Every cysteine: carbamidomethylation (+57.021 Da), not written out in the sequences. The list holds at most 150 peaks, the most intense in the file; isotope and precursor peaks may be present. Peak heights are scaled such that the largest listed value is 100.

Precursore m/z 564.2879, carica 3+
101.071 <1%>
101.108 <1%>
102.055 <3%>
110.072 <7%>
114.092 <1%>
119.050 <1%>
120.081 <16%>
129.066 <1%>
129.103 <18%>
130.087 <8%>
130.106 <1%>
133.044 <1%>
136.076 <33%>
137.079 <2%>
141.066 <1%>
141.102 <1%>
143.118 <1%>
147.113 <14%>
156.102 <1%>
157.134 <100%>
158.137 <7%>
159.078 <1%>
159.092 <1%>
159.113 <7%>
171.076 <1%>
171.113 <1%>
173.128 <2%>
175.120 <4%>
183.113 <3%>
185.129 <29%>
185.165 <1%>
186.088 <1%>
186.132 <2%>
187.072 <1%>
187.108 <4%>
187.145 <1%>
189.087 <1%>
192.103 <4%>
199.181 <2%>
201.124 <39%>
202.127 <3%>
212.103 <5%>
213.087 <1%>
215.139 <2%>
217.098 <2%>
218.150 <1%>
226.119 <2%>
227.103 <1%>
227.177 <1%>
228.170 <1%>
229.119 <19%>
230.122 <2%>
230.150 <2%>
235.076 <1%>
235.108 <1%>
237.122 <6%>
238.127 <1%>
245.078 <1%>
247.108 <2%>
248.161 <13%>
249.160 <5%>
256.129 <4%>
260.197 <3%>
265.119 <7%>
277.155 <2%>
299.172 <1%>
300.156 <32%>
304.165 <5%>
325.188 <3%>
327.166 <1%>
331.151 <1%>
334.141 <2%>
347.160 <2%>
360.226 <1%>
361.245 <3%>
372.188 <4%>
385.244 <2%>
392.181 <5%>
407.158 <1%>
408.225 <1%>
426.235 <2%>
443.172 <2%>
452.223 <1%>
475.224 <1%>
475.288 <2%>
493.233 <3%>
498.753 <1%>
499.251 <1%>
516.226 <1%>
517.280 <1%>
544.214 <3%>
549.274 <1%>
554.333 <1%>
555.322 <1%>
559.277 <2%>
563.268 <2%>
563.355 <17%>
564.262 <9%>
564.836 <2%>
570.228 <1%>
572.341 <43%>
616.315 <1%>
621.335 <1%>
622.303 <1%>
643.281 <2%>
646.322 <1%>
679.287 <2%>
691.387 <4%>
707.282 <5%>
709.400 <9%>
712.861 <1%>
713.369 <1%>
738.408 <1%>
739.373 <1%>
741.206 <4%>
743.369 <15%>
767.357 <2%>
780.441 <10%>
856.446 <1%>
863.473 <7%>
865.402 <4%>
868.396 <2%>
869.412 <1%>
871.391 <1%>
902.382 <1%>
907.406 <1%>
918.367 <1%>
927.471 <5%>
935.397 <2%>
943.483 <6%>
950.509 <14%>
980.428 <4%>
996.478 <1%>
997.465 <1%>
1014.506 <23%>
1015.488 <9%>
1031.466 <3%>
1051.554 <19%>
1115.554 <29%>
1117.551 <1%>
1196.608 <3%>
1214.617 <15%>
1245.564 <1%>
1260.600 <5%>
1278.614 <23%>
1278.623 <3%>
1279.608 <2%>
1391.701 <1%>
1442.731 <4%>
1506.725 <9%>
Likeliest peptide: AIDIYTSM[Oxidation]AHPNITK - 99%
Share of listed intensity explained: 74%
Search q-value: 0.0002
Order not fixed by the main ion series: A1-I2
Marked peaks:
ion	m/z
Imm-K	101.108
Imm-H	110.072
y1-H2O	129.103
y1-NH3	130.087
y1-H2O 13C	130.106
Imm-Y	136.076
Imm-Y 13C	137.079
y1	147.113
a2	157.134
a2 13C	158.137
internal TS-H2O	171.076
b2	185.129
b2 13C	186.132
internal IT-CO	187.145
internal TS	189.087
internal ID-CO	201.124
internal ID-CO 13C	202.127
internal PN	212.103
internal IT	215.139
internal ID	229.119
internal ID 13C	230.122
y2-H2O	230.150
internal SM[Oxidation]	235.076
internal YT-CO	237.122
internal YT-CO 13C	238.127
internal YT-H2O	247.108
y2	248.161
internal IY-CO	249.160
internal YT	265.119
internal IY	277.155
b3	300.156
internal PNI	325.188
y3	361.245
internal DIY	392.181
internal TSM[Oxidation]A	407.158
internal PNIT	426.235
internal SM[Oxidation]AH	443.172
y4	475.288
internal DIYT	493.233
y9-H2O^2	498.753
y10-H2O^2	549.274
y5-H2O	554.333
y5	572.341
y6-H2O	691.387
y6	709.400
y7	780.441
y8-CH4SO	863.473
y8	927.471
y9-CH4SO	950.509
y9	1014.506
y10-CH4SO	1051.554
y10	1115.554
y11-CH4SO	1214.617
y11-H2O	1260.600
y11	1278.614
y11 13C	1279.608
y12	1391.701
y13-CH4SO	1442.731
y13	1506.725

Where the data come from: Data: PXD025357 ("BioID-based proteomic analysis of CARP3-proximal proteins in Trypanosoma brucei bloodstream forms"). The sample derives from Trypanosoma brucei. Protein cleavage by trypsin. Acquisition instrument: Q Exactive. The software merged each recognised isotope cluster into one peak at charge 1.